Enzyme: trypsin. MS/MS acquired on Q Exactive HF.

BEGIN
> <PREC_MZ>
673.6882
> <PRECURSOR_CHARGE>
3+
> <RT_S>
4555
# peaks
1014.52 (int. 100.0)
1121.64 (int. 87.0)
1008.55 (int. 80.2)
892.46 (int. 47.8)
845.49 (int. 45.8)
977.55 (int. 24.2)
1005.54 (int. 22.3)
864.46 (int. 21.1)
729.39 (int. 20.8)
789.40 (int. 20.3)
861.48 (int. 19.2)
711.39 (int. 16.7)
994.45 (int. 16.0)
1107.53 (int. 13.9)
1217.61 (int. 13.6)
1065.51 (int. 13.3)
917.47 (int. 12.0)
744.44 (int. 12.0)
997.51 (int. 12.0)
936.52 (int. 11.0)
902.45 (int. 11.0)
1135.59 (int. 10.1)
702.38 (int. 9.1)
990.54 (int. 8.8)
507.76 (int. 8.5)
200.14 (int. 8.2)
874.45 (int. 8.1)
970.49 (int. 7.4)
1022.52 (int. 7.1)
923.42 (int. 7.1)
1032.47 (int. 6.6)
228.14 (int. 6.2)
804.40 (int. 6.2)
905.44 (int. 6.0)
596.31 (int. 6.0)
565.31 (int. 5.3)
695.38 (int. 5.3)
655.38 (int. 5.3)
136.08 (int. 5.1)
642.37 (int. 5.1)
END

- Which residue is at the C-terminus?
  Arginine, i.e. R.

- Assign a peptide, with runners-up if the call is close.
  RGDVTLSYLPQSHVYQR 99%

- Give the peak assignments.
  {"136.08": "imm(Y)", "507.76": "y8++", "565.31": "y4+", "642.37": "b6+", "702.38": "y5+", "711.39": "b7-H2O+", "729.39": "b7+", "789.40": "y6+", "864.46": "a8+", "874.45": "b8-H2O+", "892.46": "b8+", "917.47": "y7+", "977.55": "a9+", "1005.54": "b9+", "1014.52": "y8+"}

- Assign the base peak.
  At m/z 1014.52: y8+, corresponding to the last 8 residues (PQSHVYQR), charge 1+.

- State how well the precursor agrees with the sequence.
  The error is +4.7 ppm, given a calculated m/z of 673.6851.

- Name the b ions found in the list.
  b6, b7, b8 and b9.